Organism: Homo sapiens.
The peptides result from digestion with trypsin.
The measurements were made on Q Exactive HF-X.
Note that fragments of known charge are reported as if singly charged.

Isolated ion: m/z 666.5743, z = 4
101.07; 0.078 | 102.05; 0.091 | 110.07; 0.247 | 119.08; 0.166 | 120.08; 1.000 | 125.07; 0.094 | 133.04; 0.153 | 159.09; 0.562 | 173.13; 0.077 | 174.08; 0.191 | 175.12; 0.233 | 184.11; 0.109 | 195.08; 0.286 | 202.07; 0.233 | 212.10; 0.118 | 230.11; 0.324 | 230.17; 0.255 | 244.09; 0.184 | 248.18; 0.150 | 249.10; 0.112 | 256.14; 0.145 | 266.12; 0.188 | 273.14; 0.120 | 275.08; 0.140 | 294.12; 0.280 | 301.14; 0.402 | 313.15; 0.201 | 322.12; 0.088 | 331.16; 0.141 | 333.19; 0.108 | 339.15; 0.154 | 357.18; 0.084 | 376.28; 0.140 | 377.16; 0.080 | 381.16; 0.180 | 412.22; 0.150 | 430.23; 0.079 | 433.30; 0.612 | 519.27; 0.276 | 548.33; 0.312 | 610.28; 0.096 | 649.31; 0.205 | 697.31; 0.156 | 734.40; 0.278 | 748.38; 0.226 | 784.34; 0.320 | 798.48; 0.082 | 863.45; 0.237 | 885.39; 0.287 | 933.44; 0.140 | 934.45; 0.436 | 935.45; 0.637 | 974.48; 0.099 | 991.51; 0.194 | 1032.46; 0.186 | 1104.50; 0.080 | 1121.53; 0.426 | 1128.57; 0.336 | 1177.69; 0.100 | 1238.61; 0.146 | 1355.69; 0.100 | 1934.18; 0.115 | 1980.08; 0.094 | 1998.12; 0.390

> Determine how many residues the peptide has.
Peptide length = 21 residues.

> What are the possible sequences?
TQTVC[Carbamidomethyl]NFTDGALVQHQEWDGK[TMT6plex] 99%

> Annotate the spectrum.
{"imm(Q)": 101.07, "imm(E)": 102.05, "imm(H)": 110.07, "imm(F)": 120.08, "imm(C(cam))": 133.04, "imm(W)": 159.09, "b_2-H2O": 212.10, "b_2": 230.11, "intact tag": 230.17, "internal DGA": 244.09, "b_3-H2O": 313.15, "b_3": 331.16, "internal DGAL": 357.18, "y_1": 376.28, "b_4-H2O": 412.22, "b_4": 430.23, "y_2": 433.30, "y_3": 548.33, "y_4": 734.40, "y_5": 863.45, "y_6-NH3": 974.48, "y_6": 991.51, "y_7": 1128.57, "y_8-H2O": 1238.61, "y_9": 1355.69}

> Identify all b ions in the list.
b2, b3 and b4.

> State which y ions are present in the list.
y1, y2, y3, y4, y5, y6, y7 and y9.